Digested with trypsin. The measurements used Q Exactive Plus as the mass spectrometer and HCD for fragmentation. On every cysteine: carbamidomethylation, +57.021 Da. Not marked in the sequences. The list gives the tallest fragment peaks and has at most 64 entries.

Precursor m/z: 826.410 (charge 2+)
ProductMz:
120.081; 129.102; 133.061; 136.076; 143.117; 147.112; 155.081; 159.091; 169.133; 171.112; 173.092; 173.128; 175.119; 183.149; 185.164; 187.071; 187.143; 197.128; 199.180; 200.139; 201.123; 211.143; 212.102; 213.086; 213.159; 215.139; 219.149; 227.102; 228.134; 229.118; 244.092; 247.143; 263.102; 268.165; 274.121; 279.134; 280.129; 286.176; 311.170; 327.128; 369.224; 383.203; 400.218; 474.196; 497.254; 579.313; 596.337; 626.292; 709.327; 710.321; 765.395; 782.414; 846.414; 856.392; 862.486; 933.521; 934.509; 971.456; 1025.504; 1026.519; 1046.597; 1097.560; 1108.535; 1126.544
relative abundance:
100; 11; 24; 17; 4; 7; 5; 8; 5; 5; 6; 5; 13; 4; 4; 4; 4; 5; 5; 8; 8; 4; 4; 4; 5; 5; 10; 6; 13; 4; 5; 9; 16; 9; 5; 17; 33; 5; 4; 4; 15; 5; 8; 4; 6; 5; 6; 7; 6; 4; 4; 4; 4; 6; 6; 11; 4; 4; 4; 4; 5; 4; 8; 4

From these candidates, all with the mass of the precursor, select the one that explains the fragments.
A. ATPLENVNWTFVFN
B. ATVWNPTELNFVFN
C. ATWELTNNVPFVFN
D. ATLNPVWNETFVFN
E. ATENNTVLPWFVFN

Final answer: D, ATLNPVWNETFVFN. Series b and y, matched ions: 6 for A, 4 for B, 4 for C, 9 for D and 4 for E.

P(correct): 99%
Ion assignments:
y1: 133.061
y2: 280.129
b2: 173.092
b3: 286.176
b4: 400.218
b6: 596.337
b7: 782.414
b9: 1025.504
b10: 1126.544
y2-NH3: 263.102
b2-H2O: 155.081
b3-H2O: 268.165
b6-NH3: 579.313
b7-NH3: 765.395
b10-H2O: 1108.535
int(PV-CO): 169.133
int(TL-CO): 187.143
int(PV): 197.128
int(LN-CO): 200.139
int(NP): 212.102
int(TL): 215.139
int(FV-CO): 219.149
int(LN): 228.134
int(NE): 244.092
int(FV): 247.143
int(NPV): 311.170
int(PVWNE): 626.292
imm. F: 120.081
imm. W: 159.091